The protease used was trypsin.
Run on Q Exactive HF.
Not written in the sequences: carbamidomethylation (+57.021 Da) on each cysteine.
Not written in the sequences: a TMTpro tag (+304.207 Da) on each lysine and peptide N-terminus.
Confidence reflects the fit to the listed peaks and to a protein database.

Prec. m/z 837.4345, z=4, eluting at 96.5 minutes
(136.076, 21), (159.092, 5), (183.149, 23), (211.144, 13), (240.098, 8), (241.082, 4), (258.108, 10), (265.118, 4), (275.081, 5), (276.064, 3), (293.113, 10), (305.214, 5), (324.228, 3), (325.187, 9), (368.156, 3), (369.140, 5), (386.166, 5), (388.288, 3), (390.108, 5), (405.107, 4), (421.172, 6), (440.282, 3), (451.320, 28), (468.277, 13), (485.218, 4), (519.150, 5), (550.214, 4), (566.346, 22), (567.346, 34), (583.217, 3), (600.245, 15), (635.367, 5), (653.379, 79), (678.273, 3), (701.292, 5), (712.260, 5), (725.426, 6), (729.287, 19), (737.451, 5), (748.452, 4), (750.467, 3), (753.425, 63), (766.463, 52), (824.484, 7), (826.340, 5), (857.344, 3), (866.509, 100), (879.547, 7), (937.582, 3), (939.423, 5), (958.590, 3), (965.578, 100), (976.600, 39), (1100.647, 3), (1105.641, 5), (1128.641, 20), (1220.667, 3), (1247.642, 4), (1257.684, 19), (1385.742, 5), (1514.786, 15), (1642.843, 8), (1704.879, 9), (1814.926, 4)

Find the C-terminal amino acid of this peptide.
That is lysine (K).

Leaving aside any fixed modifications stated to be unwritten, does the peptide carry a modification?
Yes, the peptide has deamidation on N21.

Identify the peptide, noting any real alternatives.
  YVWLVYEQEQPLNCDEPILSN(deam)K, 0.99

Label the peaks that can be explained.
136.08 -> imm(Y), 159.09 -> imm(W), 183.15 -> int(PL-28), 211.14 -> int(PL), 240.10 -> int(EQ-18), 258.11 -> int(EQ), 265.12 -> int(YE-28), 275.08 -> int(NC), 276.06 -> int(CD), 293.11 -> int(YE), 305.21 -> cleaved tag, 324.23 -> int(PIL), 325.19 -> int(PLN), 368.16 -> int(QEQ-18), 386.17 -> int(QEQ), 390.11 -> int(NCD), 405.11 -> int(CDE), 421.17 -> int(YEQ), 451.32 -> y1, 468.28 -> b1, 485.22 -> int(PLNC), 519.15 -> int(NCDE), 550.21 -> int(YEQE), 566.35 -> y2, 567.35 -> b2, 600.25 -> int(PLNCD), 635.37 -> y3-18, 653.38 -> y3, 725.43 -> a3, 729.29 -> int(PLNCDE), 748.45 -> y4-18, 753.43 -> b3, 766.46 -> y4, 866.51 -> b4, 879.55 -> y5, 937.58 -> a5, 958.59 -> y6-18, 965.58 -> b5, 976.60 -> y6, 1100.65 -> a6, 1105.64 -> y7, 1128.64 -> b6, 1220.67 -> y8, 1257.68 -> b7, 1385.74 -> b8, 1514.79 -> b9, 1642.84 -> b10, 1704.88 -> y12, 1814.93 -> y13-18

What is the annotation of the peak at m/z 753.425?
The peak at m/z 753.425 comes from b3, that is, the first 3 residues (YVW), charge 1+.

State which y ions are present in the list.
y1, y2, y3, y4, y5, y6, y7, y8 and y12.